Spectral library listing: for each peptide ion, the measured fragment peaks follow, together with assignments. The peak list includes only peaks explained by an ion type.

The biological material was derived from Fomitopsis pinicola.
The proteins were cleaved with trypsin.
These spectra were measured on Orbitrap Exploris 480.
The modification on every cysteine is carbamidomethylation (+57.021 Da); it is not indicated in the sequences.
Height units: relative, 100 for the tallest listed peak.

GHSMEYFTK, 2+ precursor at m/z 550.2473
120.081   38 <imm F>
129.102   47 <y1-H2O>
130.087   22 <y1-NH3>
136.076   22 <imm Y>
147.113   53 <y1>
167.093   47 <a2>
195.088   100 <b2>
248.161   23 <y2>
264.109   18 <b3-H2O>
282.120   23 <b3>
905.403   24 <y7>
906.412   24 <y7 M+1>
Est. probability: 99%